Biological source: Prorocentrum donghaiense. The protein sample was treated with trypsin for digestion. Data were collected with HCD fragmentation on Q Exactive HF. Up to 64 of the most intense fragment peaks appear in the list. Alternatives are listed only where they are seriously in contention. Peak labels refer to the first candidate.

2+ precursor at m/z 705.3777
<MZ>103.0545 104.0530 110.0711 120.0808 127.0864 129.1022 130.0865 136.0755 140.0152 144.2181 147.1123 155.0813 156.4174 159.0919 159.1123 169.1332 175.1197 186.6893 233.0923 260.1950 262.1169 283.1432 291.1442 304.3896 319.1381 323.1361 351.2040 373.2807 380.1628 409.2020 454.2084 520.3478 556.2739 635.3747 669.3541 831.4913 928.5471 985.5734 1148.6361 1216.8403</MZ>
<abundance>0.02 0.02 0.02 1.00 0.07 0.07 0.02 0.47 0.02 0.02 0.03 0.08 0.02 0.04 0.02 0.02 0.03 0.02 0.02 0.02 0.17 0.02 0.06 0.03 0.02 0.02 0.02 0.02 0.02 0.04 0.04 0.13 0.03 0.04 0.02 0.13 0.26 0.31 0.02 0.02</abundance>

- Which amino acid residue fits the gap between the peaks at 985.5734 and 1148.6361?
  Observed 163.0627, residue mass 163.0633, matched to tyrosine (Y).

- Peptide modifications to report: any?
  No, nothing to report.

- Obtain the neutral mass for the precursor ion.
  1408.741 Da, obtained as 2 × (m/z − 1.00728).

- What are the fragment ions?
  - immonium F, 120.0808
- internal GP-CO, 127.0864
- y1-H2O, 129.1022
- y1-NH3, 130.0865
- immonium Y, 136.0755
- y1, 147.1123
- internal GP, 155.0813
- y2, 260.1950
- b3, 262.1169
- internal GPPV, 351.2040
- y3, 373.2807
- y4, 520.3478
- internal PPVDF, 556.2739
- y5, 635.3747
- internal PPVDFI, 669.3541
- y7, 831.4913
- y8, 928.5471
- y9, 985.5734
- y10, 1148.6361

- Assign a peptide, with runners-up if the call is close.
  GGFYGPPVDFIIK
Estimated probability: 0.99
Other contenders: none

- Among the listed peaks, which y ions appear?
  y1, y2, y3, y4, y5, y7, y8, y9 and y10.

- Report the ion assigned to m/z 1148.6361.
  The annotation at m/z 1148.6361 is y10, which stands for the last 10 residues (YGPPVDFIIK), charge 1+.

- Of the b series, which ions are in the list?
  b3.

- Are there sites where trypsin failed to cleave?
  None present.